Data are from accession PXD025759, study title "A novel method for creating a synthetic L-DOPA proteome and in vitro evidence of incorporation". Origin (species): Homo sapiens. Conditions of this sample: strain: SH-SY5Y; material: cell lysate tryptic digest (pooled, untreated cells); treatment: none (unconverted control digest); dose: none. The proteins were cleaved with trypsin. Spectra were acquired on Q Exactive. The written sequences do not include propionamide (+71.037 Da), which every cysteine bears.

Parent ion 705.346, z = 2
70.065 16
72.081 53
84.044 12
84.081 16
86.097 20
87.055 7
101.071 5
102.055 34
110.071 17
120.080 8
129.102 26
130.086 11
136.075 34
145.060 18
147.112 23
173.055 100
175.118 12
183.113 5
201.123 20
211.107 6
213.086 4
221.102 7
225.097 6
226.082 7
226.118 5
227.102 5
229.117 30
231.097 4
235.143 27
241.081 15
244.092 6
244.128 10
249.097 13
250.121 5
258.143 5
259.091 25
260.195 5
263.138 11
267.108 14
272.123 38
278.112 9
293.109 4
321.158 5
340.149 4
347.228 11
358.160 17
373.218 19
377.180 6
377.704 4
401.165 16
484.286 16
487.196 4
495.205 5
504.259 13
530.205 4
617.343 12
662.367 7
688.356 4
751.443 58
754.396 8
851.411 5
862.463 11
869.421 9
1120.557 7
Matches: {"[+43.0058]-EVEEEPGIHSLK": "90%"}
Formula: C60H96N16O23 | Theoretical neutral mass: 1408.6834 Da | Share of listed intensity explained: 69% | Protein's organism: Homo sapiens | Neutral mass: 1408.677 Da | Order not fixed by the main ion series: P6-I8
Marked peaks: y1 147.112, y2 260.195, y3 347.228, y4 484.286, y7 751.443, b1 173.055, b2 272.123, b3 401.165, b4 530.205, y1-H2O 129.102, y1-NH3 130.086, y10-H2O 1120.557, a1 145.060, a2 244.128, int SL-H2O 183.113, int SL 201.123, int VE-H2O 211.107, int HS 225.097, int EP 227.102, int VE 229.117, int EE-CO 231.097, int EE-H2O 241.081, int EE 259.091, int VEE-H2O 340.149, int VEE 358.160, imm P 70.065, imm V 72.081, imm E-H2O 84.044, imm K-NH3 84.081, imm L/I 86.097, imm E 102.055, imm H 110.071